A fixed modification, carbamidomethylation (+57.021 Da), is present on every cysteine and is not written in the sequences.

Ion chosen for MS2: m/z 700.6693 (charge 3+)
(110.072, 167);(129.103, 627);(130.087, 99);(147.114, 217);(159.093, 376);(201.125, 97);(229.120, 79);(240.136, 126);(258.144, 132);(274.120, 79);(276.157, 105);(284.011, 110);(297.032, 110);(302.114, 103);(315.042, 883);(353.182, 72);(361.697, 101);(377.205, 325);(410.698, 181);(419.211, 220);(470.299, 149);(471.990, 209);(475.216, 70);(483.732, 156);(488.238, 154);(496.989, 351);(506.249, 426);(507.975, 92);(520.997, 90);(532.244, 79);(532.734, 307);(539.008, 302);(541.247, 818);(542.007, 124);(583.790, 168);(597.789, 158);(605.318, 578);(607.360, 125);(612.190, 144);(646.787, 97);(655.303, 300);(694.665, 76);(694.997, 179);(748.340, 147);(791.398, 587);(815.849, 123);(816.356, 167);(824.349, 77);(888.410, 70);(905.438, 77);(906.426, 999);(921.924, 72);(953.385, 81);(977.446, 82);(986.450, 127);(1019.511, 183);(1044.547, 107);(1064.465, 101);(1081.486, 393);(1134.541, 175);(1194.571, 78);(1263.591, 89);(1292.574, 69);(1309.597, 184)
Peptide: KELVHDDEDIDWVQ[+0.9840]TEK (prob. 99%)
Molecular formula: C91H138N22O35; Bonds covered: 15 of 16; Source protein: Protein kinase C zeta type (PRKCZ, Q05513); Location: 285-301; Stretches of unproven order: L3-V4
What each peak is:
906.426	y7
541.247	b9 2+
129.103	y1-H2O
791.398	y6
605.318	y5
506.249	y4
1081.486	b9
159.093	Imm-W
377.205	y3
532.734	b9-NH3 2+
655.303	b11 2+
419.211	b7 2+
147.114	y1
1309.597	b11
1019.511	y8
410.698	b7-NH3 2+
694.997	prec-NH3 3+
1134.541	y9
816.356	y13 2+ isotope
110.072	Imm-H
597.789	b10 2+
483.732	b8 2+
488.238	y4-H2O
470.299	b4
748.340	b12 2+
258.144	b2
986.450	y16 2+
240.136	b2-H2O
607.360	b5
815.849	y13 2+
276.157	y2
302.114	internal-DW
361.697	b6 2+
1064.465	b9-NH3
130.087	y1-NH3
646.787	b11-NH3 2+
201.125	internal-DI-CO
1263.591	y10
977.446	b16 2+
229.120	internal-DI
274.120	internal-DW-CO
532.244	b9-H2O 2+
1194.571	b10
694.665	prec-H2O 3+
353.182	b6-NH3 2+
921.924	y15 2+
475.216	b8-NH3 2+
888.410	y7-H2O
1292.574	b11-NH3

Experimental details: Sample from Homo sapiens. Peptides were generated by digestion with trypsin. Fragment ions were generated by HCD.